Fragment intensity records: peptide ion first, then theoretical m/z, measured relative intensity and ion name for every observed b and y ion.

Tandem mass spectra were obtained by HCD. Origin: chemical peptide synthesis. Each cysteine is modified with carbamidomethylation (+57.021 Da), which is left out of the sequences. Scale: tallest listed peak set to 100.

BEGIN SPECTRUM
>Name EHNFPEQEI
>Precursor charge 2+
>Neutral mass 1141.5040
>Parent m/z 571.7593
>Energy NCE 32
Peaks
- MZ=132.102|INT=81 "y1"
- MZ=267.109|INT=46 "b2"
- MZ=381.152|INT=85 "b3"
- MZ=528.220|INT=100 "b4"
- MZ=754.315|INT=40 "b6"
- MZ=882.374|INT=40 "b7"
- MZ=1011.417|INT=25 "b8"
END SPECTRUM

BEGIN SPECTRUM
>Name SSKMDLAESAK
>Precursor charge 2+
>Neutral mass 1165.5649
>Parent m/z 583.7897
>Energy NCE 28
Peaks
- MZ=147.113|INT=13 "y1"
- MZ=175.071|INT=6 "b2"
- MZ=218.150|INT=7 "y2"
- MZ=303.166|INT=10 "b3"
- MZ=305.182|INT=17 "y3"
- MZ=434.207|INT=21 "b4"
- MZ=496.758|INT=79 "y9^2"
- MZ=505.262|INT=15 "y5"
- MZ=540.274|INT=25 "y10^2"
- MZ=549.234|INT=11 "b5"
- MZ=618.346|INT=21 "y6"
- MZ=662.318|INT=5 "b6"
- MZ=733.373|INT=61 "y7"
- MZ=862.398|INT=6 "b8"
- MZ=864.413|INT=100 "y8"
- MZ=949.430|INT=3 "b9"
- MZ=992.508|INT=15 "y9"
- MZ=1020.467|INT=6 "b10"
END SPECTRUM

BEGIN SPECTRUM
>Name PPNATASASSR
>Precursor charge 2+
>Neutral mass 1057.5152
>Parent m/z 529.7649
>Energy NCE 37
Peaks
- MZ=175.119|INT=12 "y1"
- MZ=195.113|INT=10 "b2"
- MZ=262.151|INT=3 "y2"
- MZ=309.156|INT=16 "b3"
- MZ=349.183|INT=6 "y3"
- MZ=380.193|INT=9 "b4"
- MZ=420.220|INT=12 "y4"
- MZ=481.239|INT=71 "y10^2"
- MZ=481.241|INT=71 "b5"
- MZ=507.252|INT=44 "y5"
- MZ=552.278|INT=3 "b6"
- MZ=578.289|INT=67 "y6"
- MZ=679.337|INT=72 "y7"
- MZ=750.374|INT=68 "y8"
- MZ=864.417|INT=100 "y9"
- MZ=961.470|INT=88 "y10"
END SPECTRUM

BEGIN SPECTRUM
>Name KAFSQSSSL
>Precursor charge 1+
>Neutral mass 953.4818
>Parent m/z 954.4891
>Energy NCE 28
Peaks
- MZ=434.240|INT=39 "b4"
- MZ=521.257|INT=30 "y5"
- MZ=562.298|INT=76 "b5"
- MZ=608.289|INT=66 "y6"
- MZ=649.330|INT=86 "b6"
- MZ=736.362|INT=89 "b7"
- MZ=755.357|INT=56 "y7"
- MZ=823.394|INT=100 "b8"
END SPECTRUM

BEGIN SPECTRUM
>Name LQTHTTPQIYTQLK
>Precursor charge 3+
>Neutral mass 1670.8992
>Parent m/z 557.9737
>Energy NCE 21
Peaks
- MZ=147.113|INT=3 "y1"
- MZ=242.150|INT=11 "b2"
- MZ=245.155|INT=1 "y4^2"
- MZ=260.197|INT=2 "y2"
- MZ=291.156|INT=1 "b5^2"
- MZ=326.687|INT=13 "y5^2"
- MZ=341.680|INT=5 "b6^2"
- MZ=343.198|INT=1 "b3"
- MZ=383.229|INT=12 "y6^2"
- MZ=388.255|INT=3 "y3"
- MZ=390.206|INT=6 "b7^2"
- MZ=447.258|INT=1 "y7^2"
- MZ=454.235|INT=87 "b8^2"
- MZ=480.257|INT=2 "b4"
- MZ=489.303|INT=25 "y4"
- MZ=495.785|INT=85 "y8^2"
- MZ=510.777|INT=46 "b9^2"
- MZ=546.308|INT=18 "y9^2"
- MZ=581.304|INT=3 "b5"
- MZ=592.309|INT=7 "b10^2"
- MZ=596.832|INT=1 "y10^2"
- MZ=642.833|INT=2 "b11^2"
- MZ=652.366|INT=100 "y5"
- MZ=682.352|INT=34 "b6"
- MZ=706.862|INT=6 "b12^2"
- MZ=715.886|INT=28 "y12^2"
- MZ=763.404|INT=3 "b13^2"
- MZ=765.451|INT=60 "y6"
- MZ=779.405|INT=3 "b7"
- MZ=779.915|INT=10 "y13^2"
- MZ=893.509|INT=6 "y7"
- MZ=907.463|INT=38 "b8"
- MZ=990.562|INT=5 "y8"
- MZ=1020.547|INT=9 "b9"
END SPECTRUM

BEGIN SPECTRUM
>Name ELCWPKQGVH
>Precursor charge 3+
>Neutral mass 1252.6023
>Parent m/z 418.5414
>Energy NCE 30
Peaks
- MZ=156.077|INT=90 "y1"
- MZ=243.134|INT=1 "b2"
- MZ=255.145|INT=6 "y2"
- MZ=284.664|INT=10 "y5^2"
- MZ=312.167|INT=19 "y3"
- MZ=333.190|INT=82 "y6^2"
- MZ=403.165|INT=1 "b3"
- MZ=426.230|INT=26 "y7^2"
- MZ=440.225|INT=22 "y4"
- MZ=506.245|INT=22 "y8^2"
- MZ=562.787|INT=2 "y9^2"
- MZ=568.320|INT=27 "y5"
- MZ=665.373|INT=100 "y6"
- MZ=851.452|INT=3 "y7"
END SPECTRUM

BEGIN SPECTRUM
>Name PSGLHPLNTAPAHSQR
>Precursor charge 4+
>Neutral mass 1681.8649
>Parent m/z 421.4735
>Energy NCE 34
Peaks
- MZ=175.119|INT=22 "y1"
- MZ=185.092|INT=5 "b2"
- MZ=242.114|INT=12 "b3"
- MZ=246.632|INT=4 "b5^2"
- MZ=264.138|INT=27 "y4^2"
- MZ=295.158|INT=3 "b6^2"
- MZ=299.656|INT=3 "y5^2"
- MZ=303.178|INT=7 "y2"
- MZ=348.183|INT=41 "y6^2"
- MZ=355.198|INT=9 "b4"
- MZ=383.701|INT=9 "y7^2"
- MZ=390.210|INT=44 "y3"
- MZ=397.879|INT=7 "y11^3"
- MZ=408.722|INT=11 "b8^2"
- MZ=459.246|INT=12 "b9^2"
- MZ=491.247|INT=7 "y9^2"
- MZ=492.257|INT=27 "b5"
- MZ=494.764|INT=3 "b10^2"
- MZ=527.268|INT=31 "y4"
- MZ=529.278|INT=8 "y15^3"
- MZ=596.315|INT=8 "y11^2"
- MZ=598.306|INT=25 "y5"
- MZ=647.339|INT=2 "b13^2"
- MZ=695.358|INT=100 "y6"
- MZ=702.393|INT=2 "b7"
- MZ=766.395|INT=13 "y7"
- MZ=816.436|INT=3 "b8"
- MZ=867.443|INT=6 "y8"
- MZ=917.484|INT=2 "b9"
- MZ=981.486|INT=7 "y9"
- MZ=988.521|INT=3 "b10"
- MZ=1094.570|INT=3 "y10"
END SPECTRUM

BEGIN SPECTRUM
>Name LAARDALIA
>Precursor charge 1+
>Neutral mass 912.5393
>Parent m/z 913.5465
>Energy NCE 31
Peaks
- MZ=412.267|INT=61 "b4"
- MZ=527.294|INT=44 "b5"
- MZ=711.415|INT=32 "b7"
- MZ=824.499|INT=100 "b8"
END SPECTRUM

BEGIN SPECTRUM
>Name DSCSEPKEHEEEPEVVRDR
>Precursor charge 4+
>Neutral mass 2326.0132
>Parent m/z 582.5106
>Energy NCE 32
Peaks
- MZ=175.119|INT=9 "y1"
- MZ=203.066|INT=11 "b2"
- MZ=273.161|INT=1 "y4^2"
- MZ=290.146|INT=1 "y2"
- MZ=290.831|INT=1 "y7^3"
- MZ=322.696|INT=7 "y5^2"
- MZ=363.097|INT=5 "b3"
- MZ=435.743|INT=22 "y7^2"
- MZ=450.129|INT=1 "b4"
- MZ=465.560|INT=7 "y11^3"
- MZ=500.265|INT=6 "y8^2"
- MZ=508.574|INT=2 "y12^3"
- MZ=535.714|INT=2 "b9^2"
- MZ=551.273|INT=7 "y13^3"
- MZ=564.786|INT=16 "y9^2"
- MZ=579.172|INT=1 "b5"
- MZ=583.624|INT=100 "y14^3"
- MZ=600.235|INT=2 "b10^2"
- MZ=626.638|INT=3 "y15^3"
- MZ=629.307|INT=19 "y10^2"
- MZ=655.648|INT=58 "y16^3"
- MZ=664.757|INT=1 "b11^2"
- MZ=697.837|INT=17 "y11^2"
- MZ=708.992|INT=43 "y17^3"
- MZ=718.308|INT=1 "b18^3"
- MZ=729.278|INT=1 "b12^2"
- MZ=738.003|INT=3 "y18^3"
- MZ=762.358|INT=14 "y12^2"
- MZ=826.405|INT=4 "y13^2"
- MZ=842.326|INT=1 "b14^2"
- MZ=870.479|INT=1 "y7"
- MZ=874.932|INT=17 "y14^2"
- MZ=933.362|INT=1 "b8"
- MZ=939.453|INT=1 "y15^2"
- MZ=982.969|INT=1 "y16^2"
- MZ=1070.421|INT=1 "b9"
END SPECTRUM

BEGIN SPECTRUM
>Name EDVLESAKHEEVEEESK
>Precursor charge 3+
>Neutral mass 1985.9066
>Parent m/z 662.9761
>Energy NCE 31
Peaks
- MZ=147.113|INT=21 "y1"
- MZ=234.145|INT=34 "y2"
- MZ=245.077|INT=62 "b2"
- MZ=344.145|INT=31 "b3"
- MZ=363.187|INT=7 "y3"
- MZ=457.229|INT=7 "b4"
- MZ=492.230|INT=13 "y4"
- MZ=558.246|INT=20 "y9^2"
- MZ=621.273|INT=15 "y5"
- MZ=622.294|INT=17 "y10^2"
- MZ=657.812|INT=10 "y11^2"
- MZ=701.328|INT=65 "y12^2"
- MZ=720.341|INT=15 "y6"
- MZ=748.349|INT=12 "b13^2"
- MZ=765.850|INT=79 "y13^2"
- MZ=822.392|INT=100 "y14^2"
- MZ=849.384|INT=16 "y7"
- MZ=871.926|INT=29 "y15^2"
- MZ=872.436|INT=30 "b8"
- MZ=929.439|INT=16 "y16^2"
- MZ=978.426|INT=10 "y8"
- MZ=1115.485|INT=24 "y9"
END SPECTRUM

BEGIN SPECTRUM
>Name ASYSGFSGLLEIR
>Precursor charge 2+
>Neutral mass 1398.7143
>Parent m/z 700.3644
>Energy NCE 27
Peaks
- MZ=159.076|INT=8 "b2"
- MZ=175.119|INT=10 "y1"
- MZ=288.203|INT=20 "y2"
- MZ=322.140|INT=8 "b3"
- MZ=409.172|INT=12 "b4"
- MZ=417.246|INT=17 "y3"
- MZ=466.193|INT=4 "b5"
- MZ=530.330|INT=22 "y4"
- MZ=539.798|INT=4 "y10^2"
- MZ=613.262|INT=5 "b6"
- MZ=621.330|INT=30 "y11^2"
- MZ=643.414|INT=10 "y5"
- MZ=664.846|INT=3 "y12^2"
- MZ=787.467|INT=93 "y7"
- MZ=870.399|INT=3 "b9"
- MZ=934.536|INT=42 "y8"
- MZ=983.483|INT=1 "b10"
- MZ=991.557|INT=100 "y9"
- MZ=1078.589|INT=98 "y10"
- MZ=1112.526|INT=2 "b11"
- MZ=1241.652|INT=12 "y11"
END SPECTRUM

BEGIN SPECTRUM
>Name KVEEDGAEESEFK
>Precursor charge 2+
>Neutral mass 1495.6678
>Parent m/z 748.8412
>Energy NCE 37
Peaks
- MZ=147.113|INT=53 "y1"
- MZ=228.171|INT=19 "b2"
- MZ=294.181|INT=100 "y2"
- MZ=357.213|INT=11 "b3"
- MZ=423.224|INT=16 "y3"
- MZ=429.696|INT=1 "b8^2"
- MZ=486.256|INT=8 "b4"
- MZ=510.256|INT=56 "y4"
- MZ=537.733|INT=1 "b10^2"
- MZ=601.283|INT=13 "b5"
- MZ=639.298|INT=31 "y5"
- MZ=658.304|INT=4 "b6"
- MZ=729.341|INT=14 "b7"
- MZ=768.341|INT=20 "y6"
- MZ=839.378|INT=10 "y7"
- MZ=858.384|INT=15 "b8"
- MZ=896.400|INT=44 "y8"
- MZ=987.427|INT=9 "b9"
- MZ=1011.427|INT=24 "y9"
- MZ=1074.459|INT=6 "b10"
- MZ=1140.469|INT=18 "y10"
- MZ=1203.501|INT=7 "b11"
- MZ=1269.512|INT=36 "y11"
- MZ=1350.570|INT=4 "b12"
- MZ=1368.580|INT=16 "y12"
END SPECTRUM